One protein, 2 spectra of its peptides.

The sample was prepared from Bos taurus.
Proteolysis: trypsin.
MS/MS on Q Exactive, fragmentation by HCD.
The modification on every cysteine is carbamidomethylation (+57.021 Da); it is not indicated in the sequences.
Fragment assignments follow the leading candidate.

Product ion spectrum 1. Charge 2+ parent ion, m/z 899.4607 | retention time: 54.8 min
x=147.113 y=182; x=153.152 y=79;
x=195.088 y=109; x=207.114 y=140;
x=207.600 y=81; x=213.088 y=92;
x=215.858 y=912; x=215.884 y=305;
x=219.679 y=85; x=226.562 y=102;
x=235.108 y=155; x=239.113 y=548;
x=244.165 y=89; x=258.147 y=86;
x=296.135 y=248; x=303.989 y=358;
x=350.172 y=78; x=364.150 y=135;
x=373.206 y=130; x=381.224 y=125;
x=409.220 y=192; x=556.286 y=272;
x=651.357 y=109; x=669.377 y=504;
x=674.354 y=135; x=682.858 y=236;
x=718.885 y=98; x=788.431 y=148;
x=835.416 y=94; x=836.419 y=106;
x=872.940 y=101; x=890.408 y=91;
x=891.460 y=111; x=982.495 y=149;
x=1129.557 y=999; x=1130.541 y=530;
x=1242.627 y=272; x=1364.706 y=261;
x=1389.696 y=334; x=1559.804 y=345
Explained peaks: {"1129.557": "y9", "239.113": "b2", "669.377": "b6", "1559.804": "y13", "1389.696": "y11", "1242.627": "y10", "556.286": "b5", "296.135": "b3", "409.220": "b4", "147.113": "y1", "788.431": "y6", "381.224": "a4", "195.088": "HG internal", "651.357": "b6-H2O", "258.147": "y2-H2O"}
Call: THGLFLPEDENLREK, 99%

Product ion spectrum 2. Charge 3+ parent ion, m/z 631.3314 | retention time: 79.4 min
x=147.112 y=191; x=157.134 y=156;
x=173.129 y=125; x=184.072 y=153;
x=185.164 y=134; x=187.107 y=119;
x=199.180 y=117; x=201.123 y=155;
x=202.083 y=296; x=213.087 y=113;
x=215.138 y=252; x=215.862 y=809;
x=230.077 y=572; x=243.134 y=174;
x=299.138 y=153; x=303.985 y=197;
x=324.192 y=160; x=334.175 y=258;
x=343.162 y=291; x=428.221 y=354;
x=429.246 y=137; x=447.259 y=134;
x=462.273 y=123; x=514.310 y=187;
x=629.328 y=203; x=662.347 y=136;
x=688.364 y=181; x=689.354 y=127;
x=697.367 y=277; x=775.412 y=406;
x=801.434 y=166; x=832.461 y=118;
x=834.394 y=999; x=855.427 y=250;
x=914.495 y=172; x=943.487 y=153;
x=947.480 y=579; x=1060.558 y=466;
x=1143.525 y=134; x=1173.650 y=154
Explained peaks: {"834.394": "y8", "947.480": "y9", "230.077": "b2", "1060.558": "y10", "775.412": "y15++", "202.083": "a2", "343.162": "b3", "697.367": "y13++", "334.175": "GYL internal", "147.112": "y1", "688.364": "y13-H2O++", "1173.650": "y11", "662.347": "y6", "447.259": "GYLL internal"}
Call: NDLGVGYLLIGDNDSAKK, 99%

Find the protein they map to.
Aspartyl/asparaginyl beta-hydroxylase (ASPH, Q28056).

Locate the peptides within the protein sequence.
NDLGVGYLLIGDNDSAKK (454-471), THGLFLPEDENLREK (604-618).

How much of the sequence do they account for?
They cover 33 of 754 residues (4%).